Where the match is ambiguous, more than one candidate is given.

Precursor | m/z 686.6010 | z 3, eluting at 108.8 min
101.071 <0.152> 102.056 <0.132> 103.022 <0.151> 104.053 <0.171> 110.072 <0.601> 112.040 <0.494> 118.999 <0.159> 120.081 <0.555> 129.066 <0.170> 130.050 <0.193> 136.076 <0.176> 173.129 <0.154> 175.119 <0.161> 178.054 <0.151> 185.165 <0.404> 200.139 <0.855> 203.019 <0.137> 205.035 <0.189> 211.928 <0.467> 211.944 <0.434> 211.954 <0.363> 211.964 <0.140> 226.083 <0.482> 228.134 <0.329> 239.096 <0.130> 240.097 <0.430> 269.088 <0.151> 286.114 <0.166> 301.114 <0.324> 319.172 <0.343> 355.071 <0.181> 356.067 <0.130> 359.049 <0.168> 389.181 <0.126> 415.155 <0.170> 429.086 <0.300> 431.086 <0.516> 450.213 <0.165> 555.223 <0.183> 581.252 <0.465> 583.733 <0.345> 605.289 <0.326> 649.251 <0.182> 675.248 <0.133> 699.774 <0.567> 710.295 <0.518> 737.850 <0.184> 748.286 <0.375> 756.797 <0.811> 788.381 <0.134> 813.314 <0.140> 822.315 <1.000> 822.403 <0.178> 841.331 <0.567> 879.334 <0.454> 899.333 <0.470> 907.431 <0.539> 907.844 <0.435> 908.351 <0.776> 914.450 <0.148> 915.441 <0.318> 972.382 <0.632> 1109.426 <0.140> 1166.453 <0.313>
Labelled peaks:
175.119	y(1)
319.172	y(3)
450.213	y(4)
581.252	y(5)
710.295	y(6)
841.331	y(7)
972.382	y(8)
1109.426	y(9)
555.223	y(9)²⁺
1166.453	y(10)
583.733	y(10)²⁺
649.251	y(11)²⁺
699.774	y(12)²⁺
756.797	y(13)²⁺
822.315	y(14)²⁺
879.334	y(15)²⁺
907.844	y(16)²⁺
130.050	b(1)
301.114	b(3)
415.155	b(4)
748.286	y(13)-NH3²⁺
813.314	y(14)-H2O²⁺
899.333	y(16)-NH3²⁺
226.083	b(2)-H2O
102.056	a(1)
286.114	internal-NGN
104.053	imm(M)
110.072	imm(H)
908.351	y(16)²⁺ M+1
Proposed sequence: [Acetyl]-SNGNMNTMGHMMEMMGSR
Match confidence: very strong
Calculated mass: 2056.7716 Da
Precursor mass error: +4.7 ppm
Explained intensity: 54%
Source protein: Cyclic AMP-responsive element-binding protein 5 (CREB5, Q02930)
Residues: 248-265
Organism: Homo sapiens
Observed mass: 2056.781 Da

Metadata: Biological source: Homo sapiens. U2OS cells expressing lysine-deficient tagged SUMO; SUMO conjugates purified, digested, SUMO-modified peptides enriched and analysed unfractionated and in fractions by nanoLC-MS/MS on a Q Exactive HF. Sample details: strain: U2OS; material: cells; method: Q Exactive HF. Fragmented using HCD.